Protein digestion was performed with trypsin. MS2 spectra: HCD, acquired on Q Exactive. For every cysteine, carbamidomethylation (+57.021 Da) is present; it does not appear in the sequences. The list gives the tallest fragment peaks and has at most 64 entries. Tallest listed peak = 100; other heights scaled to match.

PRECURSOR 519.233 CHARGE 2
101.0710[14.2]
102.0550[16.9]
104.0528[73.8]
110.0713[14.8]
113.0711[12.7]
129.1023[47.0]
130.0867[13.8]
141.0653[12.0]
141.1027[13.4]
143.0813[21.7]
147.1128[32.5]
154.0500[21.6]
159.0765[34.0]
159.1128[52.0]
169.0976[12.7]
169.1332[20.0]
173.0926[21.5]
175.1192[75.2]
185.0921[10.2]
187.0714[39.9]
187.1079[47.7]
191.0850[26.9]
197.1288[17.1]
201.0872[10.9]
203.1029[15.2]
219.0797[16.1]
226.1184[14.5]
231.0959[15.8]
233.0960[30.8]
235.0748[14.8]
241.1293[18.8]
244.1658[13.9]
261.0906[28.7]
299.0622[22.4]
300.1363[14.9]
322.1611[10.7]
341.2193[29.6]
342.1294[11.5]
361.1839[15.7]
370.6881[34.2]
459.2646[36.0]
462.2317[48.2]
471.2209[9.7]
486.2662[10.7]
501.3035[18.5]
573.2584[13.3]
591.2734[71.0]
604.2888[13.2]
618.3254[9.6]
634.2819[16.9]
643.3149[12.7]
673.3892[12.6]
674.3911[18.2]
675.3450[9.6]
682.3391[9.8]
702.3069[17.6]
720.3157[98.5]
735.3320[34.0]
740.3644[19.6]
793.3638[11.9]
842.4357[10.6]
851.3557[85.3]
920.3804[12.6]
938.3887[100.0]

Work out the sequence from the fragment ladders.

Precursor m/z 519.233, charge 2+, neutral mass 1036.451 Da.

Reading from the C-terminal end, the y series starts at water plus a proton (19.018):
y1 175.1192: +156.1014 = R
y ion 361.1839: +186.0647 = a gap consistent with W, or A + D, or E + G
y ion 462.2317: +101.0478 = T
y ion 591.2734: +129.0417 = E
y ion 720.3157: +129.0423 = E
y ion 851.3557: +131.0400 = M
y ion 938.3887: +87.0330 = S
From the last y ion to the intact peptide (MH+): 99.07 = V

These steps get as far as VSMEET{186.0647}R, leaving the gaps open.

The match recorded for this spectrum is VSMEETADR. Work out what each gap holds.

- AD: calculated 186.064, observed 186.0647
Peptide mass: 1036.450 Da (calculated).

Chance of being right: 99%
Ion assignments: 175.1192 y1; 361.1839 y3; 462.2317 y4; 591.2734 y5; 720.3157 y6; 851.3557 y7; 938.3887 y8; 187.1079 b2; 573.2584 y5-H2O; 702.3069 y6-H2O; 920.3804 y8-H2O; 169.0976 b2-H2O; 300.1363 b3-H2O; 159.1128 a2; 159.0765 internal-AD-CO; 173.0926 internal-TA; 187.0714 internal-AD; 191.0850 internal-SM-CO; 203.1029 internal-ET-CO; 219.0797 internal-SM; 231.0959 internal-ET; 233.0960 internal-ME-CO; 261.0906 internal-ME; 102.0550 immonium E; 104.0528 immonium M